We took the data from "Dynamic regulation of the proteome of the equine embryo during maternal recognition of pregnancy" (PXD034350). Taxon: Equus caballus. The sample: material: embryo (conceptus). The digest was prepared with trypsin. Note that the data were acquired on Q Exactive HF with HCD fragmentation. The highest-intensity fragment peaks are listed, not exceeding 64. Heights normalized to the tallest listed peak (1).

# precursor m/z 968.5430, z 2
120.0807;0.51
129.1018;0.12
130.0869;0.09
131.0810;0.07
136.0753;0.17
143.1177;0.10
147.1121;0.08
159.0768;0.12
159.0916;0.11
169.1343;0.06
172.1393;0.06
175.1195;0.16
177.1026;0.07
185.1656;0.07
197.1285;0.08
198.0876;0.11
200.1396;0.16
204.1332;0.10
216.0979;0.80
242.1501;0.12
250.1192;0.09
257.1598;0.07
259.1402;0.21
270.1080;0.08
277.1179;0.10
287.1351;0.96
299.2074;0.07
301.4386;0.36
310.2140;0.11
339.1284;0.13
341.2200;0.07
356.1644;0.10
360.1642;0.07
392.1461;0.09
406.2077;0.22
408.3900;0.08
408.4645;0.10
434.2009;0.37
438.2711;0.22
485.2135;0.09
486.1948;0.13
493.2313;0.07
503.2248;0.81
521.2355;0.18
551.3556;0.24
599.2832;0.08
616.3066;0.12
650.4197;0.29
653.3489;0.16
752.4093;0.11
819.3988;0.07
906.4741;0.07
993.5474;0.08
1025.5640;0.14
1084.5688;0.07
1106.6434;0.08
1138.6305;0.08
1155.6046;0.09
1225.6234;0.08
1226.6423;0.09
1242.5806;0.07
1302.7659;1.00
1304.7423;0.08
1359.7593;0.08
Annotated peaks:
y1 +K 147.1121
y5 653.3489
y6 +V 752.4093
y8 +QI 993.5474
y9 +I 1106.6434
y11 +PV 1302.7659
b1 +[Carbamidomethyl]-T 159.0768
b2 +G 216.0979
b3 +A 287.1351
b4 +F 434.2009
b5 +S 521.2355
y1-H2O 129.1018
y1-NH3 130.0869
b2-H2O 198.0876
b5-H2O 503.2248
b6-H2O 616.3066
a1 131.0810
a3 259.1402
a4 406.2077
PV-CO internal 169.1343
PV internal 197.1285
IQ internal 242.1501
IPV internal 310.2140
VIQ internal 341.2200
PVIQ internal 438.2711
VYET internal 493.2313
PVIQI internal 551.3556
PVIQIV internal 650.4197
Imm-F 120.0807
Imm-Y 136.0753
Top candidate: [Carbamidomethyl]-TGAFSIPVIQIVYETLK - 90%
PTMs: carbamidomethylation on the N-terminus; Formula: C91H146N20O26; Theoretical neutral mass: 1935.0717 Da; Mass error: -0.1 ppm; Taxon: Equus caballus; Residues whose order the peaks leave open: P7-V8, Q10-I11, Y13-L16